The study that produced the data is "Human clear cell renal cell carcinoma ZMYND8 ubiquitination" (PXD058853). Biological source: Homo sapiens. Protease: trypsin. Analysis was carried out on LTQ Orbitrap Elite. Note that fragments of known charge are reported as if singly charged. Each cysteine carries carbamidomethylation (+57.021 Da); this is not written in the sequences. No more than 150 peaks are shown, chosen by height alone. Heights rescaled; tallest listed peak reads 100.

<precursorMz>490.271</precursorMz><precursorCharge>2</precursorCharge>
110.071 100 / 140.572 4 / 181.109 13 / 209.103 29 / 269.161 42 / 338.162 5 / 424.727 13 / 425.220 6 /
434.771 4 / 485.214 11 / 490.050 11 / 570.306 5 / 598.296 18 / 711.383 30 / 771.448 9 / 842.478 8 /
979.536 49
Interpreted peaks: 269.161 = y_2, 771.448 = y_6, 842.478 = y_7, 209.103 = b_2, 485.214 = b_4, 598.296 = b_5, 711.383 = b_6, 424.727 = b_7^2, 338.162 = b_3-H2O, 181.109 = a_2, 570.306 = a_5, 979.536 = prec, 110.071 = imm. H
Hits: {"HAFEIIHL": 0.99}
PTMs: none; Molecular formula: C47H70N12O11; Theoretical neutral mass: 978.5287 Da; Bonds covered: 6 of 7; Protein match: Small ribosomal subunit protein uS7 (RPS5, P46782)